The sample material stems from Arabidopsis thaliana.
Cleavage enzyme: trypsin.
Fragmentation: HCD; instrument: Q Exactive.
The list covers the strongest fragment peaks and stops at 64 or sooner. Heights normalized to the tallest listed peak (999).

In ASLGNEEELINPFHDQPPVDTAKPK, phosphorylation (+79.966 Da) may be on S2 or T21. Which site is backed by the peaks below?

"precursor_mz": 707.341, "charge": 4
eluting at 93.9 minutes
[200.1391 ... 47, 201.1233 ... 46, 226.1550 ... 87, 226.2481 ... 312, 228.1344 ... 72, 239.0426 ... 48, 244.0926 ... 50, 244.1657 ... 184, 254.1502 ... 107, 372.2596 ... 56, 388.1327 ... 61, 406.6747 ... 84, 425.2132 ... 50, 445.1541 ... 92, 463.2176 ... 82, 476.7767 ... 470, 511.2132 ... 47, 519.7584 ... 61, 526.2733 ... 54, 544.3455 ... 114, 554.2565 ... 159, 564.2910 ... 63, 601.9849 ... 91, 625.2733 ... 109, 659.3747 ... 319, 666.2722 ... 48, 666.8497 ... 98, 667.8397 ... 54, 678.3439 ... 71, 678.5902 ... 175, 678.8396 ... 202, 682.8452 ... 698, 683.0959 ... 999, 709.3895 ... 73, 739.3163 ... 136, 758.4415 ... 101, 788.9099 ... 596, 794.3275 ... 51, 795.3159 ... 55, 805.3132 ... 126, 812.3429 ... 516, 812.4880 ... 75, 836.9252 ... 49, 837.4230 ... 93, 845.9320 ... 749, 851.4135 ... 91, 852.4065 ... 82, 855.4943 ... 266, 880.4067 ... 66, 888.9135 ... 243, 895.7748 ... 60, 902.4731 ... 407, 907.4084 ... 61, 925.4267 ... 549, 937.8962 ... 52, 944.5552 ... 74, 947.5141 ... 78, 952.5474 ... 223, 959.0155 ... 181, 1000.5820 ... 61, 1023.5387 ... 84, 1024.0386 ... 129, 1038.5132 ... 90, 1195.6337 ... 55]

It is S2, and not T21, that fits y9 2+ at 476.7767, y14 2+ at 788.9099 and y15 2+ at 845.9320. Position of the modification: S2. Written out: AS(ph)LGNEEELINPFHDQPPVDTAKPK.

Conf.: very high
Annotation: {"200.1391": "internal AK", "226.1550": "y2-H2O", "228.1344": "internal IN", "239.0426": "b2", "244.0926": "internal NE", "244.1657": "y2", "254.1502": "b3-H3PO4", "372.2596": "y3", "388.1327": "internal EEE", "425.2132": "b5-H3PO4", "476.7767": "y9 2+", "526.2733": "y14 3+", "544.3455": "y5", "554.2565": "b6-H3PO4", "564.2910": "y15 3+", "601.9849": "y16 3+", "625.2733": "internal PFHDQ", "659.3747": "y6", "666.8497": "y12 2+", "682.8452": "parent-H3PO4 4+", "683.0959": "parent-H3PO4 4+ M+1", "758.4415": "y7", "788.9099": "y14 2+", "812.3429": "b8-H3PO4", "836.9252": "y15-H2O 2+", "837.4230": "y15-NH3 2+", "845.9320": "y15 2+", "855.4943": "y8", "888.9135": "b16-H3PO4 2+", "902.4731": "y16 2+", "925.4267": "b9-H3PO4", "937.8962": "b16 2+", "952.5474": "y9", "959.0155": "y17 2+", "1023.5387": "y18 2+", "1024.0386": "y18 2+ M+1", "1038.5132": "b10-H3PO4", "1195.6337": "y11"}